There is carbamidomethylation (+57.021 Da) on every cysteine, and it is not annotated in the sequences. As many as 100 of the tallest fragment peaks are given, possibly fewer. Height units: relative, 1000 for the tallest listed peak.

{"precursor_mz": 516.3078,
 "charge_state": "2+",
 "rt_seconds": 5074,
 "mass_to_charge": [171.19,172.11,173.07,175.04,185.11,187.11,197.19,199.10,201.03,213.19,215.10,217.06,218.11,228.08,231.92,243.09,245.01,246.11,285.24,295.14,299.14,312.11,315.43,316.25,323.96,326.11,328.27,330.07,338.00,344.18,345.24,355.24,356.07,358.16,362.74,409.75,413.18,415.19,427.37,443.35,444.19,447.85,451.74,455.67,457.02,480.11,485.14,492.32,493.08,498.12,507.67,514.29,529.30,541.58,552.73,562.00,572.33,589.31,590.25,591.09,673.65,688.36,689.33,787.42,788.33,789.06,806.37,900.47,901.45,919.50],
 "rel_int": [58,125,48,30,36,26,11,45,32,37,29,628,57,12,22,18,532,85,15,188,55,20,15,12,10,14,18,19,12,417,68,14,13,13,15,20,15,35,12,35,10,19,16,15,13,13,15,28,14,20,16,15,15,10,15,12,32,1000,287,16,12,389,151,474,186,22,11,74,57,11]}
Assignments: 175.04 is y1; 492.32 is y4; 589.31 is y5; 295.14 is y5^2; 688.36 is y6; 787.42 is y7; 900.47 is y8; 245.01 is b2; 344.18 is b3; 443.35 is b4; 215.10 is y2-17; 572.33 is y5-17; 217.06 is a2; 415.19 is a4; 444.19 is b4 13C; 590.25 is y5 13C; 689.33 is y6 13C; 788.33 is y7 13C
Hits: {"MLVVPFIGR": "confident"}
Calculated mass: 1030.5998 Da; Mass error: +1.2 ppm; Explained intensity: 78%; Organism: Filifactor alocis; Precursor neutral mass: 1030.601 Da; Order not shown by the fragments: F6-G8

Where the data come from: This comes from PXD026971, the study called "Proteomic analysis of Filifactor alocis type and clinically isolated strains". Organism: Filifactor alocis. Plate-grown cells (FAA, anaerobic, 3 days) suspended in PBS, digested with PreOmics iST kit; nano-LC C18 (EASY-Spray) 110 min gradient, Orbitrap Fusion DDA, HCD ion trap MS/MS; pooled reference sample for Progenesis label-free quantification. Conditions of this sample: material: cells; medium: fastidious anaerobe agar; time: 3 days; extract: tryptic digest (PreOmics iST). Protein cleavage by trypsin. MS/MS on Orbitrap Fusion, fragmentation by HCD. Low-resolution MS/MS; allow 0.5 m/z on fragment masses.